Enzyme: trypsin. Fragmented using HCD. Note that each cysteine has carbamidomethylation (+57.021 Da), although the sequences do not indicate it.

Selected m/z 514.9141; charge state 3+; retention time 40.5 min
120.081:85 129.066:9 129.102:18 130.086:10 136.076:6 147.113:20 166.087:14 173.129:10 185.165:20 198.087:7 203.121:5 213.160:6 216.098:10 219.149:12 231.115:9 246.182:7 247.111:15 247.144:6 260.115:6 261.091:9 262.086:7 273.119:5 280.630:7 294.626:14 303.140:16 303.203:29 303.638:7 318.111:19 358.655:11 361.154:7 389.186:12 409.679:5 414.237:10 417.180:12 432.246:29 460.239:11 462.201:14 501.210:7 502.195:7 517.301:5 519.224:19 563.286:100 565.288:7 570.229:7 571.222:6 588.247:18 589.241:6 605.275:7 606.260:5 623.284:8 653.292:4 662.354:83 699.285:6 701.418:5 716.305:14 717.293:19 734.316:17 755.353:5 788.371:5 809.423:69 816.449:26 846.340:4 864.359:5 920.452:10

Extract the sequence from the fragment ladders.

Precursor: m/z 514.9141; charge: 3+; neutral mass: 1541.720 Da.

The y series is read from the C-terminus and starts from water plus a proton (19.018):
y1 147.113: +128.095 = K
y2 246.182: +99.069 = V
y3 303.203: +57.021 = G
y4 432.246: +129.043 = E
y5 563.286: +131.040 = M
y6 662.354: +99.068 = V
y7 809.423: +147.069 = F
End of the y ladder to MH+: 733.30 = residues left unassigned

Take a proton (1.007) as the start and read the b series from the N-terminus:
b2 247.111: +246.104 = tentatively M(+15.99) + V, order unknown
b3 361.154: +114.043 = N
b4 462.201: +101.047 = T
b5 519.224: +57.023 = G
b6 606.260: +87.036 = S
b7 734.316: +128.056 = Q

That gives <gap 246.104>NTGSQFVMEGVK; these steps do not settle the rest.

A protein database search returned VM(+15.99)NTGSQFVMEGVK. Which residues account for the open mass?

VM(+15.99) accounts for the 246.104 gap (calc. 246.104).
Its calculated mass is 1541.722 Da, and the precursor gives 1541.720.

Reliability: 99%
Ions assigned: immonium F at 120.081, y1-H2O at 129.102, y1-NH3 at 130.086, y1 at 147.113, int NT-H2O at 198.087, int VM-CO at 203.121, int NT at 216.098, int FV-CO at 219.149, int VM at 231.115, y2 at 246.182, b2 at 247.111, int FV at 247.144, int ME at 261.091, int M(+15.99)N at 262.086, int NTG at 273.119, y3 at 303.203, int MEG at 318.111, b3 at 361.154, y4-H2O at 414.237, int VMEG at 417.180, y4 at 432.246, y8-H2O++ at 460.239, b4 at 462.201, b5-H2O at 501.210, b5-NH3 at 502.195, b5 at 519.224, y5 at 563.286, b6-H2O at 588.247, b6 at 606.260, y6 at 662.354, b7-H2O at 716.305, b7-NH3 at 717.293, b7 at 734.316, y7 at 809.423, b8-NH3 at 864.359, y8-NH3 at 920.452